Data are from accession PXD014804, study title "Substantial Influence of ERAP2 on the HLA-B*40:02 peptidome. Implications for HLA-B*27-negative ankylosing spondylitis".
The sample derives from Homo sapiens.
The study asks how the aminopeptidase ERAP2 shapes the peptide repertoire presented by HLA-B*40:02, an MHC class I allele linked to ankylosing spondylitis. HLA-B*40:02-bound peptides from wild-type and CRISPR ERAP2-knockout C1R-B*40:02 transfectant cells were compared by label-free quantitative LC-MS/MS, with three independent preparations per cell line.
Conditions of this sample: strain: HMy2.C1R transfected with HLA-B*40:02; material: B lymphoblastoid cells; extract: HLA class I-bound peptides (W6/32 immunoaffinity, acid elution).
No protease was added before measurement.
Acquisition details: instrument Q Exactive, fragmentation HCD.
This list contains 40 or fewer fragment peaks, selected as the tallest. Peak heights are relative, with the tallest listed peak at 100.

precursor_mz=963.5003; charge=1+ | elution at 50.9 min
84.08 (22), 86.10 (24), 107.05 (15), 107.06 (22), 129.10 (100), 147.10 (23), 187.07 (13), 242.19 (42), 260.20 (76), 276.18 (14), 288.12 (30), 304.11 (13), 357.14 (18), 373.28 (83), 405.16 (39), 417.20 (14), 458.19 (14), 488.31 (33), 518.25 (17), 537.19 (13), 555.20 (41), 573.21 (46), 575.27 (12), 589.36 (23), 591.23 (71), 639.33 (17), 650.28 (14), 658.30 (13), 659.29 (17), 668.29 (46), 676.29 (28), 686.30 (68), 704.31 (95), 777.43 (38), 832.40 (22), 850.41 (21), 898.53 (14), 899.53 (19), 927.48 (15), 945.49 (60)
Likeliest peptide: GETSTDLKL
Conf.: secure
Chemical formula: C40H70N10O17; Mass error: +1.0 ppm; Intensity explained: 65%; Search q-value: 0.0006; Protein match: U5 small nuclear ribonucleoprotein 200 kDa helicase (SNRNP200, O75643); Location: 1410-1418; Neutral mass: 962.493 Da
Peak annotations:
260.20: y2
373.28: y3
488.31: y4
589.36: y5
777.43: y7
187.07: b2
288.12: b3
591.23: b6
704.31: b7
832.40: b8
242.19: y2-H2O
357.14: b4-H2O
458.19: b5-H2O
573.21: b6-H2O
686.30: b7-H2O
945.49: p-H2O
304.11: int. STD
405.16: int. TSTD
417.20: int. STDL
84.08: imm. K-NH3
86.10: imm. L/I